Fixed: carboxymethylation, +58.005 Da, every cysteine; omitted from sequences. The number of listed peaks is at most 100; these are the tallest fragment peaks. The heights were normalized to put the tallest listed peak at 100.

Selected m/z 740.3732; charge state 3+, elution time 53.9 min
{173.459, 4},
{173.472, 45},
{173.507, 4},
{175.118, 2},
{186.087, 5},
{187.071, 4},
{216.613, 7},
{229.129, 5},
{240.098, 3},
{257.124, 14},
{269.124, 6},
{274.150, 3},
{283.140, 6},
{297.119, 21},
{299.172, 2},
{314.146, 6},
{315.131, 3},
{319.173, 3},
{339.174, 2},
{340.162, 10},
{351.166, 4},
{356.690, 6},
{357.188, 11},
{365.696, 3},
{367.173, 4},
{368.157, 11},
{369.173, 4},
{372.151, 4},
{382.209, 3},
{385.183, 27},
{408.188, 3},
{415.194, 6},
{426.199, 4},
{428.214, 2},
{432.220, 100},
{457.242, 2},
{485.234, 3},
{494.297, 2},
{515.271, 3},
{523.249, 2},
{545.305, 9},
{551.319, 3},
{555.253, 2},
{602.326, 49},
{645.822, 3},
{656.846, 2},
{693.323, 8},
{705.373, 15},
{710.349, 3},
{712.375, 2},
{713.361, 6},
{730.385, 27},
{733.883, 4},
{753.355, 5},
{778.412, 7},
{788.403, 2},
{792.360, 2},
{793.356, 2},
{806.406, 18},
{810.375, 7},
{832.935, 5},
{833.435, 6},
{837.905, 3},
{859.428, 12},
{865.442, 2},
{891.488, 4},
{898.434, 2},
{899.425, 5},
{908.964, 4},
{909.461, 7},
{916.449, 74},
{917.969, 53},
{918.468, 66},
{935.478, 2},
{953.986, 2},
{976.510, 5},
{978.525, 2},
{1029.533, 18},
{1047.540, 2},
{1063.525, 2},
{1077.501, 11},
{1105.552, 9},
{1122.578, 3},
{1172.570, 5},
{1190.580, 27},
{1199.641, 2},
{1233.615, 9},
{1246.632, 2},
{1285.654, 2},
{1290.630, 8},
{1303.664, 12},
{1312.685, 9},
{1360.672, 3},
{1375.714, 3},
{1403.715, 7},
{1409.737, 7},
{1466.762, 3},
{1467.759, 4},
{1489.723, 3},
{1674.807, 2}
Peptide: GAQGAP(+15.99)GPTGPP(+15.99)GLIGEQGIP(+15.99)GSR
Match probability: 0.75
Measured neutral mass: 2218.098 Da
Fragment matches:
| m/z | ion |
|---|---|
| 175.118 | y1 |
| 186.087 | internal-QG |
| 187.071 | internal-GE |
| 216.613 | y4^2+ |
| 229.129 | a3 |
| 240.098 | b3-17 |
| 257.124 | b3 |
| 297.119 | b4-17 |
| 299.172 | internal-QGI |
| 314.146 | b4 |
| 315.131 | internal-GEQ |
| 319.173 | y3 |
| 356.690 | y7-18^2+ |
| 357.188 | a5 |
| 365.696 | y7^2+ |
| 367.173 | b5-18 |
| 368.157 | b5-17 |
| 372.151 | internal-GEQG |
| 385.183 | b5 |
| 415.194 | y4-17 |
| 426.199 | internal-P(+15.99)GPTG |
| 428.214 | internal-IGEQ |
| 432.220 | y4 |
| 494.297 | internal-PP(+15.99)GLI |
| 515.271 | y10^2+ |
| 523.249 | internal-P(+15.99)GPTGP |
| 545.305 | y5 |
| 551.319 | internal-PP(+15.99)GLIG |
| 555.253 | b7 |
| 602.326 | y6 |
| 656.846 | y13^2+ |
| 705.373 | y14^2+ |
| 712.375 | y7-18 |
| 713.361 | y7-17 |
| 730.385 | y7 |
| 733.883 | y15^2+ |
| 753.355 | b9 |
| 792.360 | b10-18 |
| 810.375 | b10 |
| 832.935 | y17^2+ |
| 833.435 | y17^2+ M+1 |
| 859.428 | y8 |
| 898.434 | y9-18 |
| 899.425 | y9-17 |
| 908.964 | y19-18^2+ |
| 909.461 | y19-17^2+ |
| 916.449 | y9 |
| 917.969 | y19^2+ |
| 918.468 | y19^2+ M+1 |
| 1029.533 | y10 |
| 1077.501 | b13 |
| 1172.570 | b14-18 |
| 1190.580 | b14 |
| 1199.641 | y12 |
| 1285.654 | b15-18 |
| 1303.664 | b15 |
| 1312.685 | y13 |
| 1409.737 | y14 |
| 1466.762 | y15 |
| 1467.759 | y15 M+1 |
| 1489.723 | b17 |
| 1674.807 | b19 |

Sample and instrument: In terms of species, the sample is from Sus scrofa. Experimental condition: material: small intestinal submucosa; treatment: decellularized (commercial). Digestion was done with trypsin. Measurements were performed with Orbitrap Fusion as the instrument.